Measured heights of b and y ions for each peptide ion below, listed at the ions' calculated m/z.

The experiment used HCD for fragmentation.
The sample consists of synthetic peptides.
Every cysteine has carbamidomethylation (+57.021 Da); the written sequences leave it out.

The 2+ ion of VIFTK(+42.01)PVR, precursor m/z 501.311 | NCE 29
175.119/4.0[y1] 213.160/27.0[b2] 271.176/2.0[y4^2] 321.700/5.0[y5^2] 360.228/2.0[b3] 371.240/18.0[y3] 395.235/27.0[y6^2] 451.777/2.0[y7^2] 541.346/14.0[y4] 631.381/1.0[b5]
642.393/28.0[y5] 789.462/100.0[y6] 902.546/5.0[y7]

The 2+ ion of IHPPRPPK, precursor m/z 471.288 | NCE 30
147.113/2.0[y1] 251.150/50.0[b2] 341.218/1.0[y3] 346.216/12.0[y6^2] 414.746/7.0[y7^2] 497.319/2.0[y4] 594.372/5.0[y5] 691.425/100.0[y6]

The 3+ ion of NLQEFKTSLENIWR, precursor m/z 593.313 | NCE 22
175.119/2.0[y1] 228.134/24.0[b2] 356.193/8.0[b3] 359.188/1.0[y5^2] 361.198/8.0[y2] 415.730/2.0[y6^2] 474.282/4.0[y3] 474.743/1.0[b8^2] 485.235/3.0[b4] 509.769/1.0[y8^2]
531.285/1.0[b9^2] 573.817/5.0[y9^2] 588.325/17.0[y4] 595.806/4.0[b10^2] 632.304/2.0[b5] 647.351/14.0[y10^2] 652.828/2.0[b11^2] 709.370/2.0[b12^2] 711.872/35.0[y11^2] 717.368/13.0[y5]
775.902/100.0[y12^2] 830.452/4.0[y6] 832.444/3.0[y13^2] 917.484/2.0[y7] 948.479/2.0[b8] 1018.532/2.0[y8]

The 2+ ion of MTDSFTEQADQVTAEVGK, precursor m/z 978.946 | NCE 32
147.113/14.0[y1] 204.134/95.0[y2] 233.095/42.0[b2] 303.203/72.0[y3] 348.122/25.0[b3] 432.245/42.0[y4] 435.154/36.0[b4] 503.282/54.0[y5] 582.223/13.0[b5] 604.330/100.0[y6]
683.271/10.0[b6] 703.398/35.0[y7] 812.313/8.0[b7] 831.457/25.0[y8] 940.372/7.0[b8] 946.484/49.0[y9] 1011.409/6.0[b9] 1017.521/70.0[y10] 1145.580/43.0[y11] 1254.494/4.0[b11]
1274.622/40.0[y12] 1353.563/4.0[b12] 1375.670/59.0[y13] 1522.738/15.0[y14] 1609.770/7.0[y15] 1724.797/3.0[y16]

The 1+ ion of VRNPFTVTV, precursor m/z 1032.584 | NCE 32
219.134/2.0[y2] 256.177/16.0[b2] 370.220/35.0[b3] 614.341/4.0[b5] 663.371/11.0[y6] 715.389/5.0[b6] 777.414/3.0[y7] 814.457/8.0[b7] 915.505/10.0[b8] 933.515/100.0[y8]

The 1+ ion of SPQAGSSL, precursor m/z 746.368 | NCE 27
185.092/12.0[b2] 313.151/45.0[b3] 384.188/100.0[b4] 434.225/18.0[y5] 441.209/47.0[b5] 528.241/47.0[b6] 562.283/22.0[y6] 615.273/28.0[b7] 659.336/32.0[y7]

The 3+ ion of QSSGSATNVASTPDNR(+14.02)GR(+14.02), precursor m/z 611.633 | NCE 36
189.135/9.0[y1] 216.098/27.0[b2] 246.156/6.0[y2] 265.662/62.0[y4^2] 303.130/5.0[b3] 371.701/18.0[y6^2] 422.225/7.0[y7^2] 465.741/22.0[y8^2] 501.260/76.0[y9^2] 518.221/1.0[b6]
530.316/22.0[y4] 550.794/43.0[y10^2] 607.815/59.0[y11^2] 658.339/100.0[y12^2] 693.858/65.0[y13^2] 737.374/30.0[y14^2] 742.395/10.0[y6] 765.885/54.0[y15^2] 809.401/98.0[y16^2] 843.443/3.0[y7]
852.917/39.0[y17^2] 930.475/4.0[y8] 1001.512/5.0[y9]

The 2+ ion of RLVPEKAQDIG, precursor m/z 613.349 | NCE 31
189.123/4.0[y2] 270.192/4.0[b2] 369.261/89.0[b3] 397.748/6.0[b7^2] 432.209/4.0[y4] 461.777/22.0[b8^2] 466.314/2.0[b4] 503.246/2.0[y5] 519.291/100.0[b9^2] 575.833/40.0[b10^2]
595.356/21.0[b5] 631.341/3.0[y6] 723.451/20.0[b6] 794.488/15.0[b7] 857.436/12.0[y8] 922.547/7.0[b8] 1037.574/4.0[b9]

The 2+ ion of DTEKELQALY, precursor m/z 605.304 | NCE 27
182.081/44.0[y1] 217.082/7.0[b2] 295.165/24.0[y2] 346.124/2.0[b3] 366.202/3.0[y3] 422.706/38.0[b7^2] 458.225/31.0[b8^2] 474.219/2.0[b4] 494.261/2.0[y4] 514.767/2.0[b9^2]
603.262/6.0[b5] 716.346/14.0[b6] 844.405/29.0[b7] 864.483/3.0[y7] 915.442/100.0[b8] 993.525/4.0[y8] 1028.526/21.0[b9]